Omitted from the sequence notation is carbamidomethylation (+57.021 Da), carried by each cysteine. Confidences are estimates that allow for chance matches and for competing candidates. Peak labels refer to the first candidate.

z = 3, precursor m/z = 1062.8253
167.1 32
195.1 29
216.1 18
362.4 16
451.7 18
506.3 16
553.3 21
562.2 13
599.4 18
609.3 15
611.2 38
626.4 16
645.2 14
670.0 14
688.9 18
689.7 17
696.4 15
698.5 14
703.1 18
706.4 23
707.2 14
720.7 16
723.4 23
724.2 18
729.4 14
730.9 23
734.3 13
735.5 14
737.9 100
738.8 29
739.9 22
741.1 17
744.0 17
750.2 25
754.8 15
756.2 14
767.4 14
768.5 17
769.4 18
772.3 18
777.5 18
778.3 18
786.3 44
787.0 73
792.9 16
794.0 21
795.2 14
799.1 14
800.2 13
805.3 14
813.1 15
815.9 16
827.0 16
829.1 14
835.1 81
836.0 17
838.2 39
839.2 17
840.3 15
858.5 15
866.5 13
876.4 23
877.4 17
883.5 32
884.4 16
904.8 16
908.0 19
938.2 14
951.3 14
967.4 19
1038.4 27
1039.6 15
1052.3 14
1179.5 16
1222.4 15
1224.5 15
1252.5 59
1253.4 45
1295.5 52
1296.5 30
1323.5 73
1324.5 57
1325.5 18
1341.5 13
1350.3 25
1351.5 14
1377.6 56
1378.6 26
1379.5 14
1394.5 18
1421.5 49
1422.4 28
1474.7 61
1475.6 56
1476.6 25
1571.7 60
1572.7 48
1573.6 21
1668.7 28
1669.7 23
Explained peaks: [(506.3, "y5+"), (706.4, "y7+ +AE"), (805.3, "y8+ +V"), (876.4, "y9+ +A"), (1179.5, "y12+ +STD"), (1377.6, "y14+ +PT"), (1474.7, "y15+ +P"), (737.9, "y15++"), (1571.7, "y16+ +P"), (786.3, "y16++"), (1668.7, "y17+ +P"), (835.1, "y17++"), (883.5, "y18++ +P"), (838.2, "b7+"), (611.2, "b11++"), (1421.5, "b13+ +EA"), (1341.5, "b26++"), (1052.3, "b10-H3PO4+"), (562.2, "b11-H3PO4++"), (1252.5, "b12-H3PO4+"), (1323.5, "b13-H3PO4+"), (904.8, "b18-H3PO4++"), (839.2, "b7+ iso1"), (1253.4, "b12-H3PO4+ iso1"), (1324.5, "b13-H3PO4+ iso1"), (1378.6, "y14+ iso1"), (1422.4, "b13+ iso1"), (1475.6, "y15+ iso1"), (1572.7, "y16+ iso1"), (1669.7, "y17+ iso1")]
Proposed sequence: (ac)-SSS(ph)PSRNPTNAEAPPPPPTSTDAVAEGSSKK, probability 45%; else (ac)-S(ph)SSPSRNPTNAEAPPPPPTSTDAVAEGSSKK, probability 25%; else (ac)-SS(ph)SPSRNPTNAEAPPPPPTSTDAVAEGSSKK, probability 20%; else (ac)-SSSPS(ph)RNPTNAEAPPPPPTSTDAVAEGSSKK, probability 10%
Localization is not certain.
Source protein: Protein REVEILLE 8 (RVE8, Q8RWU3); Protein's organism: Arabidopsis thaliana; Neutral mass: 3185.454 Da

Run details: The sample was prepared from Arabidopsis thaliana. Affinity purification-mass spectrometry was used to find time-of-day-specific protein interactors of the Arabidopsis circadian clock proteins RVE8, LNK1 and LNK2. HFC-tagged baits were purified from 10-day-old seedlings harvested at ZT5 and ZT9 under 12 h light:12 h dark cycles. YFP-COR27 and GFP-COR28 were also purified at ZT9. Recorded for this sample: material: seedlings; medium: half-strength Murashige and Skoog agar with 1% sucrose; setting: 12 h light:12 h dark, 22 °C; treatment: LNK2-HFC bait; genotype: LNK2-HFC in lnk quadruple mutant; time: ZT9. Source instrument: Orbitrap Fusion Lumos. Expect fragment mass errors of up to 0.5 m/z.